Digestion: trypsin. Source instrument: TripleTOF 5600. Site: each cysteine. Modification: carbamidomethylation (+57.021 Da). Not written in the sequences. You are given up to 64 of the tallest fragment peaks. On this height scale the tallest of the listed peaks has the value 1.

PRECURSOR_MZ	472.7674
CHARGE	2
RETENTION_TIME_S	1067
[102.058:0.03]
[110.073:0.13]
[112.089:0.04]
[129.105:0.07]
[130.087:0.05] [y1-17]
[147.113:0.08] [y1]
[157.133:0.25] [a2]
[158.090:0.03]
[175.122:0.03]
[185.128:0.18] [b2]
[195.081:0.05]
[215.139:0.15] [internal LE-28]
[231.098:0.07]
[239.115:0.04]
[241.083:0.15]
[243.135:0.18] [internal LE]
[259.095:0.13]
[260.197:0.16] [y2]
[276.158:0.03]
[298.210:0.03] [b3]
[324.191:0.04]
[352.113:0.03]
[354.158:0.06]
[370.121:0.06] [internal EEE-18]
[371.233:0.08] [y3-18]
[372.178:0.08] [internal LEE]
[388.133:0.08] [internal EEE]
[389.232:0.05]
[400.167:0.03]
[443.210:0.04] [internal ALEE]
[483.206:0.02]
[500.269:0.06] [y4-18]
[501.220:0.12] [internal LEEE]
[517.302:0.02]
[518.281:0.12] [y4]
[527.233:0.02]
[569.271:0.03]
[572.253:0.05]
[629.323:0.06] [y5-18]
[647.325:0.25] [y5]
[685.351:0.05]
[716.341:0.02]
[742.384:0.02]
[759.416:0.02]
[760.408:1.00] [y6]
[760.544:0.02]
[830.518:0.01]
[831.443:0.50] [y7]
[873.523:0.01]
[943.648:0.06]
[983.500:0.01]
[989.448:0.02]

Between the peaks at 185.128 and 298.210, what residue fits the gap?
With a residue mass of 113.084, leucine or isoleucine (L/I) matches the gap of 113.082.

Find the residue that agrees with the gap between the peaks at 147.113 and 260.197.
Observed difference: 113.084. Matching residue: leucine or isoleucine (L/I). Residue mass: 113.084.

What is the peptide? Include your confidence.
1. LALEEEIK, near certain

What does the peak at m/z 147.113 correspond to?
The signal at m/z 147.113 is annotated y1: the last residue (K), charge 1+.